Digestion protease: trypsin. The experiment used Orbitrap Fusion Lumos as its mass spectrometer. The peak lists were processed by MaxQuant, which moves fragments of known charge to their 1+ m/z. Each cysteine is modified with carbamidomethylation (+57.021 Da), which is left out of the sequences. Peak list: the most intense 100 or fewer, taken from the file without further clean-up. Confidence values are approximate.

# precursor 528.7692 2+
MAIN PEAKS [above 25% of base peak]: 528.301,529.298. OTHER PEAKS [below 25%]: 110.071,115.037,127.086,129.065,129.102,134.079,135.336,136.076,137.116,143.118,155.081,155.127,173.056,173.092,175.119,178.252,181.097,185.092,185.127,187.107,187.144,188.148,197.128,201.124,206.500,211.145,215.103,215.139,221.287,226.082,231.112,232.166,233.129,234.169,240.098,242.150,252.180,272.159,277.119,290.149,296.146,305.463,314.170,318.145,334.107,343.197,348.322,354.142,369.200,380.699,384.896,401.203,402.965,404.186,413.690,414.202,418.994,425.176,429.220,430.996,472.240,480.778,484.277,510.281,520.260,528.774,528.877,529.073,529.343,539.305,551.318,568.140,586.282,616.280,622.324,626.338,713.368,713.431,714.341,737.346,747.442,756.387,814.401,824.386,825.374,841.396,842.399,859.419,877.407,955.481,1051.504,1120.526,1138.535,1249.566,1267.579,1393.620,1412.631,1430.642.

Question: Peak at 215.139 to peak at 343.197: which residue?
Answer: The interval measures 128.058 and matches glutamine (Q), residue mass 128.059.

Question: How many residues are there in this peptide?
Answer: The peptide is 9 residues long.

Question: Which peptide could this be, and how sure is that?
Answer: TLQQNAESR[Label:13C(6)15N(4)]
Assignment confidence: 99%

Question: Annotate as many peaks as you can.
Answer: 842.399: y7, 187.144: a2, 714.341: y6, 824.386: y7-H2O, 586.282: y5, 825.374: y7-NH3, 215.139: b2, 185.127: y1, 272.159: y2, 401.203: y3, 520.260: precursor-NH3²⁺, 472.240: y4, 242.150: int(LQ), 955.481: y8, 343.197: b3, 188.148: a2 13C, 197.128: b2-H2O

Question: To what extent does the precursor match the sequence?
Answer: We calculate m/z 528.7690, so the error is +0.3 ppm.

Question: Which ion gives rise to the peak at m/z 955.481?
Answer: m/z 955.481, ion y8, the last 8 residues (LQQNAESR), charge 1+.

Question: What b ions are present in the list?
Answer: b2 and b3.